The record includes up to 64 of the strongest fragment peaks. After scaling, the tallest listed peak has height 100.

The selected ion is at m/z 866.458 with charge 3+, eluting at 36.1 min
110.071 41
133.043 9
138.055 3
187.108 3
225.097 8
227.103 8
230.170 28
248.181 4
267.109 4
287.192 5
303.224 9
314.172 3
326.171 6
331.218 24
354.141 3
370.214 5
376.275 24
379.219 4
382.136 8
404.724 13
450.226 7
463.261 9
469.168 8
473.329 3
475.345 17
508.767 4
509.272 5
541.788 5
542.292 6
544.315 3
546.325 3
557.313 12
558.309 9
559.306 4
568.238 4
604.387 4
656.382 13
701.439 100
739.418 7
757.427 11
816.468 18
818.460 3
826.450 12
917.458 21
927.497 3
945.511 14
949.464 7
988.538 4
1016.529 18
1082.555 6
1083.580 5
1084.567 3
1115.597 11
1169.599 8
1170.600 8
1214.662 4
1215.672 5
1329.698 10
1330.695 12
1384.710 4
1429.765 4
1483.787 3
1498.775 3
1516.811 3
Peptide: [TMT6plex]-TPEVTC[Carbamidomethyl]VVVDVSHEDPEVK[TMT6plex]
Posterior probability: 0.99
Modifications: a TMT 6/10/11-plex tag on the N-terminus, carbamidomethylation on C6 and a TMT 6/10/11-plex tag on K19; Elemental formula: C107[13C]8H187N25[15N]2O38S; Calculated mass: 2596.3460 Da; Explained intensity: 78%; Measured neutral mass: 2596.352 Da
Matched peaks: 701.439 y4, 110.071 imm. H, 230.170 cleaved tag, 376.275 y1, 331.218 b1, 917.458 b6, 816.468 y5, 1016.529 b7, 475.345 y2, 945.511 y6, 656.382 b4, 1330.695 b10 iso1, 557.313 b3, 1115.597 b8, 757.427 b5, 1329.698 b10, 303.224 a1, 133.043 imm. C(cam), 225.097 internal SH, 1170.600 y8 iso1, 469.168 internal SHED, 382.136 internal HED, 1169.599 y8, 227.103 internal PE, 739.418 b5-H2O, 542.292 y7++ iso1, 326.171 internal PEV, 1215.672 b9 iso1, 541.788 y7++, 267.109 internal HE, 1214.662 b9, 604.387 y3, 988.538 a7, 927.497 y6-H2O, 354.141 internal SHE, 314.172 internal VVD, 187.108 internal VS

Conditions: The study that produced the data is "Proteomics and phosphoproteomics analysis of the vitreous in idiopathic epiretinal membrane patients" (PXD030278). The material is from Homo sapiens. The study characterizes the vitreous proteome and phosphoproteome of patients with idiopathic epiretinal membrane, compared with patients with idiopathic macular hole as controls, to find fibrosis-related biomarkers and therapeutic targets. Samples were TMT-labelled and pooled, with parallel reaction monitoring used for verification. Sample conditions: material: vitreous humor. Digestion enzyme: trypsin. Measured on Orbitrap Exploris 480 (HCD).